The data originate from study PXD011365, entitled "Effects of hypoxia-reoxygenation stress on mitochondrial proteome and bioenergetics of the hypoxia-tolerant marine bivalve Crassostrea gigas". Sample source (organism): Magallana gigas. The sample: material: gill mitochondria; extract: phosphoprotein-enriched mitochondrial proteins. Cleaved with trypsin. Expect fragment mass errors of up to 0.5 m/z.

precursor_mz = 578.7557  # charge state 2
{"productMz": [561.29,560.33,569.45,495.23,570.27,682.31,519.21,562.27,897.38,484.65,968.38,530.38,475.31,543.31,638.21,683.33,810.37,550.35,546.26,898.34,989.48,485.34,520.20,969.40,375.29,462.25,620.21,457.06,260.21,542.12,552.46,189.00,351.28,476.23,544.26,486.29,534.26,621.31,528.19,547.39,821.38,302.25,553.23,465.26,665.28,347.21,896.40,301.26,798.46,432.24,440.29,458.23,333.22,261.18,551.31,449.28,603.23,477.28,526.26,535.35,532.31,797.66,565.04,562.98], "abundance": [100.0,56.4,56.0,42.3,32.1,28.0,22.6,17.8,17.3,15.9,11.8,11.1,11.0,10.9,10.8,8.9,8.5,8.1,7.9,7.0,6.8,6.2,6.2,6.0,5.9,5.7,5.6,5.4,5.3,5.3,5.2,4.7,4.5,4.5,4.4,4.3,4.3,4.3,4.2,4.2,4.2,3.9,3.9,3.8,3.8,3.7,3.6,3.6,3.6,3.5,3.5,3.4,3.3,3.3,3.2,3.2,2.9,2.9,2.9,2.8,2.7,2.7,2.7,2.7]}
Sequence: GMASQYGSNNK, firm
Chemical formula: C46H73N15O18S | Theoretical neutral mass: 1155.4979 Da | Stretches of unproven order: N10-K11
Ion assignments: b2 = 189.00 | y2 = 261.18 | b4 = 347.21 | y3 = 375.29 | y4 = 462.25 | b5 = 475.31 | b5 13C = 476.23 | y9^2 = 484.65 | y5 = 519.21 | y5 13C = 520.20 | y10^2 = 550.35 | precursor-18^2 = 569.45 | b6-18 = 620.21 | b6 = 638.21 | y6-17 = 665.28 | y6 = 682.31 | y6 13C = 683.33 | y7 = 810.37 | b9 = 896.40 | y8 = 897.38 | y8 13C = 898.34 | y9 = 968.38 | y9 13C = 969.40